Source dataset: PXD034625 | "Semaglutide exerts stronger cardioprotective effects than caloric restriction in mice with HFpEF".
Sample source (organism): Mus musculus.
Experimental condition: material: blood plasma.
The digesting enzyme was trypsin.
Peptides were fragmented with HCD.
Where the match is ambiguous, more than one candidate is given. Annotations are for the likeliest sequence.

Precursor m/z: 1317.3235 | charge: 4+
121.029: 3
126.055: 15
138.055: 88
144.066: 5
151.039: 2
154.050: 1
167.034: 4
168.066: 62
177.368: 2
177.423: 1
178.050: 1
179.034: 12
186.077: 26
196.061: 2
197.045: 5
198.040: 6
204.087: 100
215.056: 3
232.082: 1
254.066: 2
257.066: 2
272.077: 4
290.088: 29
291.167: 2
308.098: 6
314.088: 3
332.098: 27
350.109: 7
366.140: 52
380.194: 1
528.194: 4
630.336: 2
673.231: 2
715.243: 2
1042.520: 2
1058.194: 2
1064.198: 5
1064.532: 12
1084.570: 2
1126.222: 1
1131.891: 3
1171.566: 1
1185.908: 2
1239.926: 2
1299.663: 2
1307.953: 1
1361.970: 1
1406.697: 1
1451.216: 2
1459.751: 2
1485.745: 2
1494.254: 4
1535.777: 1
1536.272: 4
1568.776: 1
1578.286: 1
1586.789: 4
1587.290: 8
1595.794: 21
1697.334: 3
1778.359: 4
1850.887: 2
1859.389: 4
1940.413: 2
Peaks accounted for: y(3) +GSK 291.167, y(9) 1084.570, y(12) +FLD 1459.751, b(3) +ELH 380.194, b(5) +HL 630.336, y(18)-NH3^2 1042.520, HexNAc fragment oxonium 138.055, HexNAc fragment oxonium 144.066, HexNAc-2H2O oxonium 168.066, HexNAc-H2O oxonium 186.077, HexNAc oxonium 204.087, NeuGc-H2O oxonium 290.088, NeuGc oxonium 308.098, HexHexNAc oxonium 366.140, Hex2HexNAc oxonium 528.194, Y1^3 1064.198, Y2^3 1131.891, Y3^3 1185.908, Y4^3 1239.926, Y0^2 1494.254, Y1^2 1595.794, Y2^2 1697.334, Y3^2 1778.359, Y4^2 1859.389, Y5^2 1940.413, Y1^3 isotope 1064.532
Call: ELHHLQEQN(HexNAc5Hex4NeuGc2)VSNVFLDKEEFFIGSK as its M+1 isotope
Assignment confidence: 90%
Formula: C221H342N42O105; Bond coverage: 5 of 24; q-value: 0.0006; Source protein: Ceruloplasmin (Cp, Q61147); Protein positions: 749-773; Neutral mass: 5265.265 Da (M+1 peak)